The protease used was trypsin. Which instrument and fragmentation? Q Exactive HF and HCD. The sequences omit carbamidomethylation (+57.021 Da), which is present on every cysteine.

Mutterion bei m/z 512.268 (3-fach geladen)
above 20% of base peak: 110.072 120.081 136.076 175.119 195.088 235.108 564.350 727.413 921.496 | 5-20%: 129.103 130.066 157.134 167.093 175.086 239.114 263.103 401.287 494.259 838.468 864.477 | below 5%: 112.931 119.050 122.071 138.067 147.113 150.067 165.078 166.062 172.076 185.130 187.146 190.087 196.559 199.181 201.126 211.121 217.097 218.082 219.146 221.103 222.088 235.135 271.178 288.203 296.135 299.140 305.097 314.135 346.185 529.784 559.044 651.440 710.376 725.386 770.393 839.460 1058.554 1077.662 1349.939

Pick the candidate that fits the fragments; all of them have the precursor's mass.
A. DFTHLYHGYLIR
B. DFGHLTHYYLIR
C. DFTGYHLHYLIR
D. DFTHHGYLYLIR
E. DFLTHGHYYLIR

Answer: E (DFLTHGHYYLIR). b and y ions matched to peaks: 7 for A, 8 for B, 6 for C, 6 for D and 11 for E.

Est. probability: 0.99
Fragment ions: y_1 at 175.12; y_2 at 288.20; y_3 at 401.29; y_4 at 564.35; y_5 at 727.41; y_6 at 864.48; y_7 at 921.50; y_8 at 1058.55; y_8(2+) at 529.78; y_11(2+) at 710.38; b_2 at 263.10; y_2-NH3 at 271.18; a_2 at 235.11; int(HG-CO) at 167.09; int(HG) at 195.09; int(TH-CO) at 211.12; int(TH-H2O) at 221.10; int(TH) at 239.11; int(THG) at 296.14; imm. H at 110.07; imm. F at 120.08; imm. Y at 136.08